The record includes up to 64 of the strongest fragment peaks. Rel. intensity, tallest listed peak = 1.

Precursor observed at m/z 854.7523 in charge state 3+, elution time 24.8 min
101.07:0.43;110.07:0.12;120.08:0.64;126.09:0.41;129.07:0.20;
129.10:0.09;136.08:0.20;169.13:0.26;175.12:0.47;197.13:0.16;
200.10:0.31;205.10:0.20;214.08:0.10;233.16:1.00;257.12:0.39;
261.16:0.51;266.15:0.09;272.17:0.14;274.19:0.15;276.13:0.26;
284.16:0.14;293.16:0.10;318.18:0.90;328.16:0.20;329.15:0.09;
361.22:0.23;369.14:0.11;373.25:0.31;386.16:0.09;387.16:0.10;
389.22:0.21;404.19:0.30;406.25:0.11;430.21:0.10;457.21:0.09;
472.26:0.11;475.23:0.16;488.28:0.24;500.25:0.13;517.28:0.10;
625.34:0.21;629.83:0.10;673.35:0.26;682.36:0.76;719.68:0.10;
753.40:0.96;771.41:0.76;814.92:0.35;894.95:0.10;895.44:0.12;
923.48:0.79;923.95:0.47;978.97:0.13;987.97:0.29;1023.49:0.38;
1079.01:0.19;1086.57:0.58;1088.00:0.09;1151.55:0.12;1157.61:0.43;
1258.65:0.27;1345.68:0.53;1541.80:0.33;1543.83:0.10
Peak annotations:
101.07	imm. Q
110.07	imm. H
120.08	imm. F
126.09	imm. K(ac)-NH3
129.07	internal-GA
136.08	imm. Y
169.13	internal-PV-CO
175.12	y1
197.13	internal-PV
200.10	internal-AQ
205.10	internal-FG
233.16	a2
257.12	internal-GAQ
261.16	b2
266.15	internal-SPV-H2O
274.19	y2
276.13	internal-FGA
284.16	internal-SPV
318.18	b3
328.16	internal-GAQA
329.15	internal-QAE
361.22	a4
373.25	y3
389.22	b4
404.19	internal-FGAQ
488.28	y4
500.25	b5-NH3
517.28	b5
625.34	y5
629.83	y11++
673.35	y12++
682.36	y6
753.40	y7
771.41	y14++
814.92	y15++
978.97	y18-H2O++
987.97	y18++
1023.49	y19++
1079.01	y20-NH3++
1086.57	y9
1151.55	y22++
1157.61	y10
1258.65	y11
1345.68	y12
1541.80	y14
Best match: IFGAQAEGC[Carbamidomethyl]SPVSTAYK[Acetyl]AGHDVVR
Conf.: 99%
Error: +0.7 ppm | Explained intensity: 83% | Source protein: Threonine synthase (SCO4293, Q9KXU8) | Residues: 286-309 | Neutral mass: 2561.235 Da | Order not shown by the fragments: I1-F2, E7-C9, P11-V12, Y16-K17

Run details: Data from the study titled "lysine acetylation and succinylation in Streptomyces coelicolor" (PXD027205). Sampled organism(s): Streptomyces coelicolor. Experimental condition: strain: M145; material: mycelium cells; medium: TSB with 50 mM glucose; time: log phase, 2 days. Proteolysis: trypsin. For these measurements the instrument was Q Exactive HF-X and fragmentation was done by HCD.